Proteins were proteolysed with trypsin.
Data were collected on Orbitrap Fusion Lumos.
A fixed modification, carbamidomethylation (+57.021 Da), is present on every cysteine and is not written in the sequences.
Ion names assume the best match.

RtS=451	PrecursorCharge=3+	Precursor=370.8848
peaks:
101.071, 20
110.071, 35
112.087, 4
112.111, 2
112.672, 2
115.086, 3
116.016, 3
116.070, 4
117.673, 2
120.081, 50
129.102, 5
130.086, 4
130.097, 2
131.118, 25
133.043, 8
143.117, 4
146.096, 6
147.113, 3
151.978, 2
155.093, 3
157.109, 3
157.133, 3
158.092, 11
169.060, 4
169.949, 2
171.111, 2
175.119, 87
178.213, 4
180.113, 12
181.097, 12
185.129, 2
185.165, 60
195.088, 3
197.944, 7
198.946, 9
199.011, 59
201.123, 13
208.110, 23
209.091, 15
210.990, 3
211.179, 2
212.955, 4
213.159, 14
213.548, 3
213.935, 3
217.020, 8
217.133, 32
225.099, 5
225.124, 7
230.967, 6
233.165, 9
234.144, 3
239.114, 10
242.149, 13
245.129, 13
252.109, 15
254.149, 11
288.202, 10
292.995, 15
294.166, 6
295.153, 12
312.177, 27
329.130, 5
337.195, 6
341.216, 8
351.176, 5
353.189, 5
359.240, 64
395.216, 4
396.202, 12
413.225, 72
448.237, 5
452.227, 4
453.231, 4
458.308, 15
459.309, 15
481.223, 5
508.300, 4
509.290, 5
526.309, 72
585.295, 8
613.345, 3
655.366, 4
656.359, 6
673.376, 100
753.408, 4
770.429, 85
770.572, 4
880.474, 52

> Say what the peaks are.
y1 +R 175.119, y2 +H 312.177, y3 +T 413.225, y4 +L 526.309, y5 +F 673.376, y5 2+ 337.195, y6 +P 770.429, b2 +VL 213.159, b3 +Q 341.216, y1-H2O 157.109, y1-NH3 158.092, y2-H2O 294.166, y2-NH3 295.153, y3-H2O 395.216, y3-NH3 396.202, y4-H2O 508.300, y5-H2O 655.366, y6-NH3 753.408, y7-H2O 880.474, a2 185.165, internal PF-CO 217.133, internal TH 239.114, internal LQ 242.149, internal PF 245.129, Q immonium 101.071, H immonium 110.071, R-NH3 immonium 112.087, F immonium 120.081

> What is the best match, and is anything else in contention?
VLQPFLTHR, very high

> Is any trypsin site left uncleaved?
None.

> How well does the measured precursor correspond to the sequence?
Theoretical m/z 370.8855; mass error -1.8 ppm.